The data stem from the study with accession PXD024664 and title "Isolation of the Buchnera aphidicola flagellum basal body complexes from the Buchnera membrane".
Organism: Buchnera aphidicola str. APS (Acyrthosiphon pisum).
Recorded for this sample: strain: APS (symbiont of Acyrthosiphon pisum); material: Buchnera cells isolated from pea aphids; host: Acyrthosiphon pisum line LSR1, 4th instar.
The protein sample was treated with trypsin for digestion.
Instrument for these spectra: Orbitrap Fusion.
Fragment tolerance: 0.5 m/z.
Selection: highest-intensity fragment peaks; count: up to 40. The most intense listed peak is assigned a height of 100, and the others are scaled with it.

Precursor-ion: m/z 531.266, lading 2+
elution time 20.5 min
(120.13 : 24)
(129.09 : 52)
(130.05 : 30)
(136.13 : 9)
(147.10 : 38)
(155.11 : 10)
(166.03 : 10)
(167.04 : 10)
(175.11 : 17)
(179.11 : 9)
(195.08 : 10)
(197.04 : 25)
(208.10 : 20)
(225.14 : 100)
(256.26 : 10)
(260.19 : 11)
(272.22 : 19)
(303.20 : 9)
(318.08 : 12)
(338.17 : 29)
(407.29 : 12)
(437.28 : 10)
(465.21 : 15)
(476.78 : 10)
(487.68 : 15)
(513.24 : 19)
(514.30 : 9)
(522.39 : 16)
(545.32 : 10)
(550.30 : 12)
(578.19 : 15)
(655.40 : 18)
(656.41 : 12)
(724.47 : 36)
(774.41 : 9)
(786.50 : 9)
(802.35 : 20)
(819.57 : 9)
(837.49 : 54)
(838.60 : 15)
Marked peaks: y1 (147.10) | y2 (260.19) | y3 (407.29) | y6 (724.47) | y7 (837.49) | b2 (225.14) | b3 (338.17) | b6 (655.40) | b7 (802.35) | y1-H2O (129.09) | a2 (197.04) | a7 (774.41) | immonium F (120.13) | y7 13C (838.60)
Rank 1: SHISDDFIK
Est. probability: 0.99
Alternative assignments: none close
Modifications: none
Elemental formula: C47H72N12O16
Theoretical neutral mass: 1060.5189 Da
Cleavages seen: 5 of 8
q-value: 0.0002
From protein: Dihydroxy-acid dehydratase (ilvD, P57656)
Order not fixed by the main ion series: S1-H2, S4-D6